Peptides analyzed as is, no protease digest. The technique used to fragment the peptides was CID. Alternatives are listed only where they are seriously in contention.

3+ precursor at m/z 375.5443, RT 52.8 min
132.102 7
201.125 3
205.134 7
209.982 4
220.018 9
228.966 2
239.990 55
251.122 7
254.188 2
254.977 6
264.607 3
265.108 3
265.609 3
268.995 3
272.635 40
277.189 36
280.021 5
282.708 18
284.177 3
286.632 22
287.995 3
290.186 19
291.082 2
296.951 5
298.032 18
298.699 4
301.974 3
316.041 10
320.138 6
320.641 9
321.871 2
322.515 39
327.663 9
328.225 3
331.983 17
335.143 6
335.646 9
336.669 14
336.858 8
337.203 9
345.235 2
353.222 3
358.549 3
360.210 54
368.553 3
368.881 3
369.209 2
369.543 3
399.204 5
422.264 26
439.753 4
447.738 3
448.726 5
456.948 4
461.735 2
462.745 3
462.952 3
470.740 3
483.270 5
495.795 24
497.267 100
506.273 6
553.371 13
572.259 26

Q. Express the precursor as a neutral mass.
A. It is 1123.611 Da, since (m/z − 1.00728) × 3 gives that value.

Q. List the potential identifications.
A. {"DRYHPKPVL": 0.90}

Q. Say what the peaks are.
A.
- 497.267: b8++
- 277.189: y5++
- 572.259: b4
- 286.632: b4++
- 553.371: y5
- 337.203: y6-NH3++
- 132.102: y1
- 399.204: b6++
- 369.543: prec-H2O+++
- 328.225: y3
- 447.738: b7++